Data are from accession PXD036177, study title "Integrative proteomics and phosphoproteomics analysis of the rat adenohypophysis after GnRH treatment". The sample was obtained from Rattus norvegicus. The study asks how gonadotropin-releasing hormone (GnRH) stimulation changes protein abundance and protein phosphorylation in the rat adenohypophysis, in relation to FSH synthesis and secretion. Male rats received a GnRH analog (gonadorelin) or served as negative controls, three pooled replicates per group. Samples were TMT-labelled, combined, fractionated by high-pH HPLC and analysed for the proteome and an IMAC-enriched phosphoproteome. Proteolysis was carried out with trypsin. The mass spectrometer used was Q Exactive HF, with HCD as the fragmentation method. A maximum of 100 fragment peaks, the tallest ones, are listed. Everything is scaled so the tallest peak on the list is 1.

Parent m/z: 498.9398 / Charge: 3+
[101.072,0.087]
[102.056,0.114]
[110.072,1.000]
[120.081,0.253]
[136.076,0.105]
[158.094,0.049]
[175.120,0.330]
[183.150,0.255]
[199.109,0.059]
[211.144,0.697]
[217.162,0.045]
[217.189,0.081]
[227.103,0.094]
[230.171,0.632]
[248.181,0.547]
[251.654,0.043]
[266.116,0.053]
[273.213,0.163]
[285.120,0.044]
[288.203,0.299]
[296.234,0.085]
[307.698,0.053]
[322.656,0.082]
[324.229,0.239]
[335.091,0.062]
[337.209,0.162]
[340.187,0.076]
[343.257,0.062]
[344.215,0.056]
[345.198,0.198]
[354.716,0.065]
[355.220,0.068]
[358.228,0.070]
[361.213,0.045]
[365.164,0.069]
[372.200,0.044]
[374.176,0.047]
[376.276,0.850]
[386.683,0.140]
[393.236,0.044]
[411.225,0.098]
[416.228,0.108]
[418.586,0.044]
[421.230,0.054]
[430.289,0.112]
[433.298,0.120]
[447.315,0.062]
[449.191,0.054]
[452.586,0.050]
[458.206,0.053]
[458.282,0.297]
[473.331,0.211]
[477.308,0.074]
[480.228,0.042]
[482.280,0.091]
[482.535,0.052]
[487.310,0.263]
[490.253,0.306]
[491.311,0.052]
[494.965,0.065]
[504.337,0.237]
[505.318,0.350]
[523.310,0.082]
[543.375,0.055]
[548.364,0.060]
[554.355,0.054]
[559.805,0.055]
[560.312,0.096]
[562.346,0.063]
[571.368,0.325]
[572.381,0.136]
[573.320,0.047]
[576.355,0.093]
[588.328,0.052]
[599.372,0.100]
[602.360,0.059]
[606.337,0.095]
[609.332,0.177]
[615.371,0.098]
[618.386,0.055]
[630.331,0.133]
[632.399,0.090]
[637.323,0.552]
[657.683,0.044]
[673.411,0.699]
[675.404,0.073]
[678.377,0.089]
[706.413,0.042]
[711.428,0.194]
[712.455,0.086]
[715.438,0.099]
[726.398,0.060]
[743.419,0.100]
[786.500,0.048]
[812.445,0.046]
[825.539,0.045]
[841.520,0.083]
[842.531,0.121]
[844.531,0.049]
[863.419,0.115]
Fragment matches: 376.276 (y1) | 504.337 (y2) | 632.399 (y3) | 361.213 (b1) | 490.253 (b2) | 637.323 (b3) | 863.419 (b5) | 487.310 (y2-NH3) | 615.371 (y3-NH3) | 743.419 (y4-H2O) | 609.332 (a3) | 101.072 (Imm-Q) | 102.056 (Imm-E) | 120.081 (Imm-F) | 230.171 (whole tag)
Proposed peptide: [TMT6plex]-MEFPEQQK[TMT6plex]
Confidence: very strong
Not ruled out: n/a
Chemical formula: C61[13C]8H109N13[15N]2O19S
Share of listed intensity explained: 27%
Bond coverage: 6 of 7
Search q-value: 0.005
Observed mass: 1493.798 Da
Order not fixed by the main ion series: P4-E5